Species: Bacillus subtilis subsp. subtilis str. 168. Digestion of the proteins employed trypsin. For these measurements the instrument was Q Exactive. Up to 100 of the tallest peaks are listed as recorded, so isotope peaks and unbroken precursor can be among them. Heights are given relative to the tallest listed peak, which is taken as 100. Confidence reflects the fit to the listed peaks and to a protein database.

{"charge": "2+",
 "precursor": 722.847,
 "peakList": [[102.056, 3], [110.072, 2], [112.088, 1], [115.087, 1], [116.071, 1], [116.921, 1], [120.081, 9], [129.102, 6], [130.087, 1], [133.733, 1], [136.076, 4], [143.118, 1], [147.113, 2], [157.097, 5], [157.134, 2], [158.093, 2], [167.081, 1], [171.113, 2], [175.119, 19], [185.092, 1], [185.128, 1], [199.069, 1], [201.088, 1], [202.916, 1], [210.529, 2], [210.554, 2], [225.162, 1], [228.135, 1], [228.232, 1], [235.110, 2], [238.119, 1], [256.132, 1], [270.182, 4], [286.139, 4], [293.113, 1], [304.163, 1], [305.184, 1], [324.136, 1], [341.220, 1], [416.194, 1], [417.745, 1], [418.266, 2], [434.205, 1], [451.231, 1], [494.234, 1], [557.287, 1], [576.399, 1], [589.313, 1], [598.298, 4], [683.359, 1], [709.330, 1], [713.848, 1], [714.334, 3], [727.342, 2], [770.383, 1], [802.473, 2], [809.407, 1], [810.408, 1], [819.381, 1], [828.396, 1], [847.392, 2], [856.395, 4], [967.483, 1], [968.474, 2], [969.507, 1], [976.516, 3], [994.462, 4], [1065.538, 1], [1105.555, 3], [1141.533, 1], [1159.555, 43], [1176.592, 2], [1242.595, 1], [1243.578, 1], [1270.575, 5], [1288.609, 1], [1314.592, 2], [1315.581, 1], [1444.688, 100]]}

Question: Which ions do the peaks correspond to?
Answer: [(1444.688, "prec"), (1159.555, "y8"), (175.119, "y1"), (120.081, "immonium F"), (1270.575, "b10"), (598.298, "y4"), (994.462, "b8"), (286.139, "b3"), (856.395, "y6"), (714.334, "prec-NH3++"), (102.056, "immonium E"), (847.392, "b7"), (727.342, "y5"), (1314.592, "y10-NH3"), (171.113, "b2"), (158.093, "y1-NH3"), (304.163, "y2"), (112.088, "immonium R-NH3"), (434.205, "y3-NH3"), (1141.533, "b9"), (589.313, "b5"), (143.118, "a2"), (713.848, "prec-H2O++"), (451.231, "y3"), (709.330, "y5-H2O")]

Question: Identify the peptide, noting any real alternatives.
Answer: LGDFREEFFER
ID confidence: 0.99

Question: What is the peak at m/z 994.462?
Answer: Ion b8 is the peak at m/z 994.462: the first 8 residues (LGDFREEF), charge 1+.

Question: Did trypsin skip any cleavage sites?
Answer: Yes, 1; the enzyme did not cut after R5.

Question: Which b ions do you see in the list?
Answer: b2, b3, b5, b7, b8, b9 and b10.

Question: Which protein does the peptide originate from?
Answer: Queuine tRNA-ribosyltransferase (tgt, O32053), residues 360 to 370.